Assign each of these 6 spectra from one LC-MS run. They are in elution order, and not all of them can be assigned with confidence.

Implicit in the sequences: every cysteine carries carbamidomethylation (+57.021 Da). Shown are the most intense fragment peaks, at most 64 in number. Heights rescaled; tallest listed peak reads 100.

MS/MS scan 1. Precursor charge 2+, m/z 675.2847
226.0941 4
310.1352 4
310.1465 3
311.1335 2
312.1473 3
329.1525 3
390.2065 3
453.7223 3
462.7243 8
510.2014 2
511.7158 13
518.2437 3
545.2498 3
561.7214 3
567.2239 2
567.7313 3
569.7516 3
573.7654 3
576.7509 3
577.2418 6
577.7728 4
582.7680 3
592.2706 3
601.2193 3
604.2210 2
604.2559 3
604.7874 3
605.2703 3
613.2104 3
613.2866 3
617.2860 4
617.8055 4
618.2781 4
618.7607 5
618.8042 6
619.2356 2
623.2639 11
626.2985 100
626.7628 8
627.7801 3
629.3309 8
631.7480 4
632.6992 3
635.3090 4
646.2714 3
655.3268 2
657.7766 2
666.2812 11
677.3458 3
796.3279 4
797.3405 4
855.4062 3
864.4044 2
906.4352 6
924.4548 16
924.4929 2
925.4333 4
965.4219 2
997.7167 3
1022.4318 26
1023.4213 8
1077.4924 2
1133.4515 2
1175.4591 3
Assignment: PTEPES(+79.97)PKNDR, probability 99%
Order taken from the database: T2-E3, P4-E5, P7-D10
Interpreted peaks:
226.0941 4 unassigned
310.1352 4 b3-H2O
310.1465 3 unassigned
311.1335 2 unassigned
312.1473 3 unassigned
329.1525 3 unassigned
390.2065 3 unassigned
453.7223 3 unassigned
462.7243 8 y8-H3PO4++
510.2014 2 unassigned
511.7158 13 y8++
518.2437 3 unassigned
545.2498 3 unassigned
561.7214 3 unassigned
567.2239 2 y9-H2O++
567.7313 3 y9-NH3++
569.7516 3 unassigned
573.7654 3 unassigned
576.7509 3 unassigned
577.2418 6 unassigned
577.7728 4 y10-H3PO4++
582.7680 3 unassigned
592.2706 3 unassigned
601.2193 3 unassigned
604.2210 2 unassigned
604.2559 3 unassigned
604.7874 3 unassigned
605.2703 3 unassigned
613.2104 3 unassigned
613.2866 3 unassigned
617.2860 4 unassigned
617.8055 4 unassigned
618.2781 4 unassigned
618.7607 5 unassigned
618.8042 6 unassigned
619.2356 2 unassigned
623.2639 11 b6-H3PO4
626.2985 100 p-H3PO4++
626.7628 8 y10++
627.7801 3 unassigned
629.3309 8 y5
631.7480 4 unassigned
632.6992 3 unassigned
635.3090 4 unassigned
646.2714 3 unassigned
655.3268 2 unassigned
657.7766 2 unassigned
666.2812 11 p-H2O++
677.3458 3 unassigned
796.3279 4 y6
797.3405 4 unassigned
855.4062 3 unassigned
864.4044 2 unassigned
906.4352 6 unassigned
924.4548 16 y8-H3PO4
924.4929 2 unassigned
925.4333 4 unassigned
965.4219 2 unassigned
997.7167 3 unassigned
1022.4318 26 y8
1023.4213 8 unassigned
1077.4924 2 b10-H3PO4
1133.4515 2 y9-H2O
1175.4591 3 b10

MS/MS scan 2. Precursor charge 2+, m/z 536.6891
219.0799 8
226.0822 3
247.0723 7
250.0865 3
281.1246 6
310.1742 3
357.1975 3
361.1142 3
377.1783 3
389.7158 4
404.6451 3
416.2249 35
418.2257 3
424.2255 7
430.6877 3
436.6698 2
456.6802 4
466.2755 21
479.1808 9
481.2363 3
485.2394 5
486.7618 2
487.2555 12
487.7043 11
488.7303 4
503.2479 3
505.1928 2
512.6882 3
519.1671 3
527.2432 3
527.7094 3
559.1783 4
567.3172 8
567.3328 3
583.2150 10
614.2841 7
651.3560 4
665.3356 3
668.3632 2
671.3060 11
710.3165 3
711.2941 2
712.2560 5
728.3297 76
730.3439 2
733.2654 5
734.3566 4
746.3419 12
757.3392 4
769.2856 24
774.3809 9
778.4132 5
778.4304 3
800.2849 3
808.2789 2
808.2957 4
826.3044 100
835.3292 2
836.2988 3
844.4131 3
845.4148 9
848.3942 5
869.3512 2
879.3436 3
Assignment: DMGGES(+79.97)PGSR, probability 99%
Order taken from the database: P7-R10
Interpreted peaks:
219.0799 8 a2
226.0822 3 unassigned
247.0723 7 b2
250.0865 3 unassigned
281.1246 6 unassigned
310.1742 3 unassigned
357.1975 3 unassigned
361.1142 3 b4
377.1783 3 unassigned
389.7158 4 unassigned
404.6451 3 y8-H2O++
416.2249 35 y4
418.2257 3 unassigned
424.2255 7 unassigned
430.6877 3 unassigned
436.6698 2 unassigned
456.6802 4 unassigned
466.2755 21 unassigned
479.1808 9 y9++
481.2363 3 unassigned
485.2394 5 y5-H3PO4
486.7618 2 unassigned
487.2555 12 unassigned
487.7043 11 p-H3PO4++
488.7303 4 unassigned
503.2479 3 unassigned
505.1928 2 unassigned
512.6882 3 unassigned
519.1671 3 unassigned
527.2432 3 unassigned
527.7094 3 unassigned
559.1783 4 b6-H3PO4
567.3172 8 unassigned
567.3328 3 unassigned
583.2150 10 y5
614.2841 7 y6-H3PO4
651.3560 4 unassigned
665.3356 3 unassigned
668.3632 2 unassigned
671.3060 11 y7-H3PO4
710.3165 3 unassigned
711.2941 2 unassigned
712.2560 5 y6
728.3297 76 y8-H3PO4
730.3439 2 unassigned
733.2654 5 unassigned
734.3566 4 unassigned
746.3419 12 unassigned
757.3392 4 unassigned
769.2856 24 y7
774.3809 9 unassigned
778.4132 5 unassigned
778.4304 3 unassigned
800.2849 3 b9-H3PO4
808.2789 2 unassigned
808.2957 4 y8-H2O
826.3044 100 y8
835.3292 2 unassigned
836.2988 3 unassigned
844.4131 3 unassigned
845.4148 9 unassigned
848.3942 5 unassigned
869.3512 2 unassigned
879.3436 3 unassigned

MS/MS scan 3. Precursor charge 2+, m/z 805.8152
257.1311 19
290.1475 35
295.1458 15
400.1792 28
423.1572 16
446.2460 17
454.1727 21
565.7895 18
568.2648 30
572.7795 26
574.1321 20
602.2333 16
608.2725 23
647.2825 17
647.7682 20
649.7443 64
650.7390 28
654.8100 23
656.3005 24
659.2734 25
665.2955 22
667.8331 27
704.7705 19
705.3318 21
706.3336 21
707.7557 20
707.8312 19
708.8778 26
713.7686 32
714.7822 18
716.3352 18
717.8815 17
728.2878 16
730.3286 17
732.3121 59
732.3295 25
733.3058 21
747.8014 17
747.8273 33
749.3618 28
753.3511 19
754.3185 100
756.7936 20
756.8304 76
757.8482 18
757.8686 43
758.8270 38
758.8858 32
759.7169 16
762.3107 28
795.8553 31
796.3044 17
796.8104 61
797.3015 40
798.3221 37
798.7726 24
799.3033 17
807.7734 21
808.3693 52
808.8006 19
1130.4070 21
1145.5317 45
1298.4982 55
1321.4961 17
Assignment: SPQPASGSS(+79.97)PSEEDR, probability 55%; else SPQPASGS(+79.97)SPSEEDR, probability 25%; else SPQPAS(+79.97)GSSPSEEDR, probability 15%
These differ only in where the modification sits.
Interpreted peaks under the best match:
257.1311 19 unassigned
290.1475 35 y2
295.1458 15 b3-H2O
400.1792 28 unassigned
423.1572 16 unassigned
446.2460 17 unassigned
454.1727 21 unassigned
565.7895 18 unassigned
568.2648 30 b6
572.7795 26 unassigned
574.1321 20 unassigned
602.2333 16 unassigned
608.2725 23 b7-NH3
647.2825 17 unassigned
647.7682 20 unassigned
649.7443 64 y12++
650.7390 28 unassigned
654.8100 23 unassigned
656.3005 24 unassigned
659.2734 25 unassigned
665.2955 22 unassigned
667.8331 27 unassigned
704.7705 19 y13-H2O++
705.3318 21 unassigned
706.3336 21 unassigned
707.7557 20 unassigned
707.8312 19 unassigned
708.8778 26 unassigned
713.7686 32 y13++
714.7822 18 unassigned
716.3352 18 unassigned
717.8815 17 unassigned
728.2878 16 unassigned
730.3286 17 unassigned
732.3121 59 y6
732.3295 25 unassigned
733.3058 21 unassigned
747.8014 17 unassigned
747.8273 33 unassigned
749.3618 28 unassigned
753.3511 19 unassigned
754.3185 100 unassigned
756.7936 20 unassigned
756.8304 76 p-H3PO4++
757.8482 18 unassigned
757.8686 43 unassigned
758.8270 38 unassigned
758.8858 32 unassigned
759.7169 16 unassigned
762.3107 28 y14++
795.8553 31 unassigned
796.3044 17 unassigned
796.8104 61 p-H2O++
797.3015 40 p-NH3++
798.3221 37 unassigned
798.7726 24 unassigned
799.3033 17 unassigned
807.7734 21 unassigned
808.3693 52 unassigned
808.8006 19 unassigned
1130.4070 21 y10
1145.5317 45 unassigned
1298.4982 55 y12
1321.4961 17 b13

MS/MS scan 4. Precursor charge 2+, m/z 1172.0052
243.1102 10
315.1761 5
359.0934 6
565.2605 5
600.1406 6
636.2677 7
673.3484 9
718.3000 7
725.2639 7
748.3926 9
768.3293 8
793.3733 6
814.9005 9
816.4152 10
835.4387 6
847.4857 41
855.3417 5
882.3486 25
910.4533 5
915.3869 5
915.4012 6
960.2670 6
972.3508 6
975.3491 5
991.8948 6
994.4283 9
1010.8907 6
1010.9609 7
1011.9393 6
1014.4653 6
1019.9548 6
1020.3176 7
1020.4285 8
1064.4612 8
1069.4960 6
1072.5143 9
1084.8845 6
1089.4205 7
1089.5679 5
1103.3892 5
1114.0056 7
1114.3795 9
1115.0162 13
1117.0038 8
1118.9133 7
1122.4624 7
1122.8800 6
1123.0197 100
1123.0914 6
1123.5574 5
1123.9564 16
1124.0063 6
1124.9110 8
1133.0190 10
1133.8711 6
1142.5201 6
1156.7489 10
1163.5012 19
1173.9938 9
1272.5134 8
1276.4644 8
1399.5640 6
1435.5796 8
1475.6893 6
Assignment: HADGEKEDQFN(+0.98)GS(+79.97)PPRPQPR, probability 50%
Interpreted peaks:
243.1102 10 unassigned
315.1761 5 unassigned
359.0934 6 unassigned
565.2605 5 unassigned
600.1406 6 unassigned
636.2677 7 unassigned
673.3484 9 unassigned
718.3000 7 unassigned
725.2639 7 unassigned
748.3926 9 unassigned
768.3293 8 unassigned
793.3733 6 unassigned
814.9005 9 unassigned
816.4152 10 unassigned
835.4387 6 unassigned
847.4857 41 y7
855.3417 5 unassigned
882.3486 25 b8
910.4533 5 unassigned
915.3869 5 unassigned
915.4012 6 unassigned
960.2670 6 unassigned
972.3508 6 unassigned
975.3491 5 unassigned
991.8948 6 unassigned
994.4283 9 unassigned
1010.8907 6 unassigned
1010.9609 7 unassigned
1011.9393 6 unassigned
1014.4653 6 unassigned
1019.9548 6 unassigned
1020.3176 7 unassigned
1020.4285 8 unassigned
1064.4612 8 unassigned
1069.4960 6 unassigned
1072.5143 9 unassigned
1084.8845 6 unassigned
1089.4205 7 unassigned
1089.5679 5 unassigned
1103.3892 5 unassigned
1114.0056 7 unassigned
1114.3795 9 unassigned
1115.0162 13 unassigned
1117.0038 8 unassigned
1118.9133 7 unassigned
1122.4624 7 unassigned
1122.8800 6 unassigned
1123.0197 100 p-H3PO4++
1123.0914 6 unassigned
1123.5574 5 unassigned
1123.9564 16 unassigned
1124.0063 6 unassigned
1124.9110 8 unassigned
1133.0190 10 unassigned
1133.8711 6 unassigned
1142.5201 6 unassigned
1156.7489 10 unassigned
1163.5012 19 p-NH3++
1173.9938 9 unassigned
1272.5134 8 b11
1276.4644 8 unassigned
1399.5640 6 unassigned
1435.5796 8 unassigned
1475.6893 6 unassigned

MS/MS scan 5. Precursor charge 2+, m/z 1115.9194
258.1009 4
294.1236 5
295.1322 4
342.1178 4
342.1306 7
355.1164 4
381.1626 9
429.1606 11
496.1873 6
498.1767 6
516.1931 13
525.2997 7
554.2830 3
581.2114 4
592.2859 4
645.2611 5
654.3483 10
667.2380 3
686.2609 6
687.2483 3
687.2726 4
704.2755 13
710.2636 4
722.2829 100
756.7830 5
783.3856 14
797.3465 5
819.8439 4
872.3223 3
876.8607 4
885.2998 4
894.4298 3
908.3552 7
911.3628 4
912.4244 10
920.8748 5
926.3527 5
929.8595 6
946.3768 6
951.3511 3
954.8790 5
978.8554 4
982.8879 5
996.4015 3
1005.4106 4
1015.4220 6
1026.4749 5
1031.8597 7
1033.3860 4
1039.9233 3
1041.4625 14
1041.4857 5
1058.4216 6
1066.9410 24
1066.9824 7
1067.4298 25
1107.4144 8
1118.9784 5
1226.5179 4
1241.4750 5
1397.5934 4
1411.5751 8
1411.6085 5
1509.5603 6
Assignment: LGPEKEEEES(+79.97)DGEPEDSSTS, probability 90%
Order taken from the database: L1-K5, S10-D11, G12-E13, P14-E15, S17-S20
Interpreted peaks:
258.1009 4 unassigned
294.1236 5 unassigned
295.1322 4 unassigned
342.1178 4 unassigned
342.1306 7 int PED
355.1164 4 unassigned
381.1626 9 y4
429.1606 11 int PEDS
496.1873 6 y5
498.1767 6 unassigned
516.1931 13 int PEDSS
525.2997 7 b5
554.2830 3 unassigned
581.2114 4 unassigned
592.2859 4 unassigned
645.2611 5 unassigned
654.3483 10 b6
667.2380 3 unassigned
686.2609 6 unassigned
687.2483 3 unassigned
687.2726 4 unassigned
704.2755 13 y7-H2O
710.2636 4 unassigned
722.2829 100 y7
756.7830 5 unassigned
783.3856 14 b7
797.3465 5 unassigned
819.8439 4 unassigned
872.3223 3 unassigned
876.8607 4 b16-H3PO4++
885.2998 4 unassigned
894.4298 3 b8-H2O
908.3552 7 y9
911.3628 4 unassigned
912.4244 10 b8
920.8748 5 unassigned
926.3527 5 unassigned
929.8595 6 unassigned
946.3768 6 unassigned
951.3511 3 unassigned
954.8790 5 unassigned
978.8554 4 unassigned
982.8879 5 unassigned
996.4015 3 unassigned
1005.4106 4 unassigned
1015.4220 6 unassigned
1026.4749 5 unassigned
1031.8597 7 unassigned
1033.3860 4 unassigned
1039.9233 3 unassigned
1041.4625 14 b9
1041.4857 5 unassigned
1058.4216 6 unassigned
1066.9410 24 p-H3PO4++
1066.9824 7 unassigned
1067.4298 25 unassigned
1107.4144 8 p-NH3++
1118.9784 5 unassigned
1226.5179 4 unassigned
1241.4750 5 unassigned
1397.5934 4 unassigned
1411.5751 8 b13-H3PO4
1411.6085 5 unassigned
1509.5603 6 b13

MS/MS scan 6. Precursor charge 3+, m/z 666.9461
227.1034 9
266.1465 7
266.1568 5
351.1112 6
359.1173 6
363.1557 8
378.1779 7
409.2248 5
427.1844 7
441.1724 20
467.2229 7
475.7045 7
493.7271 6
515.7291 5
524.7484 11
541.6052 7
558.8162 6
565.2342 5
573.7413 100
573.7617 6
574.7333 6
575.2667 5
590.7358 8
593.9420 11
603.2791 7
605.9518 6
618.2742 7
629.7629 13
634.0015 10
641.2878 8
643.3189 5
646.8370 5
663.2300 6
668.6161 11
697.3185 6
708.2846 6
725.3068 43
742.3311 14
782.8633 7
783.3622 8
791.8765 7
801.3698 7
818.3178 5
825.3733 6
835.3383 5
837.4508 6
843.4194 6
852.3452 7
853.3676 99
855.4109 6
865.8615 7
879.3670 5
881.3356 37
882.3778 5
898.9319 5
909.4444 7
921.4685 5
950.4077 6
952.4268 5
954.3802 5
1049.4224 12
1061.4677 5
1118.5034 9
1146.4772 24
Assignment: SHLEEEQPPAPES(+79.97)PESR, probability 80%; else SHLEEEQPPAPESPES(+79.97)R, probability 5%
These differ only in where the modification sits.
Interpreted peaks under the best match:
227.1034 9 int PE
266.1465 7 int PPA
266.1568 5 unassigned
351.1112 6 unassigned
359.1173 6 unassigned
363.1557 8 b6++
378.1779 7 unassigned
409.2248 5 unassigned
427.1844 7 b7++
441.1724 20 y7++
467.2229 7 b4
475.7045 7 unassigned
493.7271 6 unassigned
515.7291 5 b9-NH3++
524.7484 11 y10-H3PO4++
541.6052 7 unassigned
558.8162 6 unassigned
565.2342 5 y10-NH3++
573.7413 100 y10++
573.7617 6 unassigned
574.7333 6 unassigned
575.2667 5 unassigned
590.7358 8 unassigned
593.9420 11 unassigned
603.2791 7 unassigned
605.9518 6 unassigned
618.2742 7 unassigned
629.7629 13 unassigned
634.0015 10 unassigned
641.2878 8 unassigned
643.3189 5 unassigned
646.8370 5 unassigned
663.2300 6 unassigned
668.6161 11 unassigned
697.3185 6 unassigned
708.2846 6 unassigned
725.3068 43 b6
742.3311 14 unassigned
782.8633 7 unassigned
783.3622 8 y7-H3PO4
791.8765 7 unassigned
801.3698 7 unassigned
818.3178 5 unassigned
825.3733 6 a7
835.3383 5 unassigned
837.4508 6 unassigned
843.4194 6 unassigned
852.3452 7 unassigned
853.3676 99 b7
855.4109 6 unassigned
865.8615 7 unassigned
879.3670 5 y15-NH3++
881.3356 37 y7
882.3778 5 unassigned
898.9319 5 unassigned
909.4444 7 unassigned
921.4685 5 unassigned
950.4077 6 b8
952.4268 5 unassigned
954.3802 5 unassigned
1049.4224 12 y9
1061.4677 5 unassigned
1118.5034 9 b10
1146.4772 24 y10

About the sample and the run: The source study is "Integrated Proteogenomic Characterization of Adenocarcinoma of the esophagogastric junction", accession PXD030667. The sample under study is from Homo sapiens. For digestion, trypsin was used. Measured on autoflex.